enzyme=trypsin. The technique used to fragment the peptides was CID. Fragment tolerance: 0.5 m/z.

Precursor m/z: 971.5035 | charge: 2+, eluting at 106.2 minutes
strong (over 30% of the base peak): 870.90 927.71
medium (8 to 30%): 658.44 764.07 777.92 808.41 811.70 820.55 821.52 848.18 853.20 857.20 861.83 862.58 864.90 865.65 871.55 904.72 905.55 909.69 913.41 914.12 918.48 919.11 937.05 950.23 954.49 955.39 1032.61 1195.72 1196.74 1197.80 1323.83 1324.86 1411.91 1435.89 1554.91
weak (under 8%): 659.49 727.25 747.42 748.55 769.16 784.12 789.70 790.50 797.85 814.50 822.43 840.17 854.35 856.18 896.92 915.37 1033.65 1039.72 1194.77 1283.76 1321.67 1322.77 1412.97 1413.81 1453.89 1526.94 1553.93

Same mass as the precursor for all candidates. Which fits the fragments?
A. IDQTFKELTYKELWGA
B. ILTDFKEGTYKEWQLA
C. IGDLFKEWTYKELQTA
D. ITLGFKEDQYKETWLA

It is D, ITLGFKEDQYKETWLA.

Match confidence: confident, 99%
Fragment matches:
747.42 y6
789.70 b7
870.90 b14 2+
904.72 b8
1032.61 b9
1033.65 b9 isotope
1195.72 b10
1323.83 b11
1435.89 b12-NH3
1553.93 b13